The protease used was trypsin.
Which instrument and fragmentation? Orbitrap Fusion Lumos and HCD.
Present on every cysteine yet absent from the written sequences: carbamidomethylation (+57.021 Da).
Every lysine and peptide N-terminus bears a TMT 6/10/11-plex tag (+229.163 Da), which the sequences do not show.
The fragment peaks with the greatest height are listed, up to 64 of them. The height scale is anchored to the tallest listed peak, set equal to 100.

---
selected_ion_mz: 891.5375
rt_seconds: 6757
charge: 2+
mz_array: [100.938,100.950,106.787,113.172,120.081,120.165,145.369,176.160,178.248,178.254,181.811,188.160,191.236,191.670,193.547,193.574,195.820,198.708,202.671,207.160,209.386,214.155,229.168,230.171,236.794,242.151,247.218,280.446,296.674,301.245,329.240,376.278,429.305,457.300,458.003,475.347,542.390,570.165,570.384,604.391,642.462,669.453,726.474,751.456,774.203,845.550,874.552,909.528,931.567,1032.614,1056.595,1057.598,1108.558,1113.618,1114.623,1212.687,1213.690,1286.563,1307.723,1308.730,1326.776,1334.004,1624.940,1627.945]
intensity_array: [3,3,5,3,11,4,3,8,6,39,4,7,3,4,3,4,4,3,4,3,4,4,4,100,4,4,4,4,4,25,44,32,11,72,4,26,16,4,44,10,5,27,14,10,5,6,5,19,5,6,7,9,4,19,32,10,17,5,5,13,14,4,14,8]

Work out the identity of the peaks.
120.081 is immonium F | 214.155 is internal QL-CO | 230.171 is tag ion | 242.151 is internal QL | 301.245 is a1 | 329.240 is b1 | 376.278 is y1 | 429.305 is a2 | 457.300 is b2 | 475.347 is y2 | 542.390 is a3 | 570.384 is b3 | 604.391 is y3 | 669.453 is b4 | 726.474 is b5 | 751.456 is y4 | 909.528 is y6 | 1056.595 is y7 | 1057.598 is y7 M+1 | 1113.618 is y8 | 1212.687 is y9 | 1307.723 is b10

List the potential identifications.
VQLVGFGTFEVK (prob. 99%)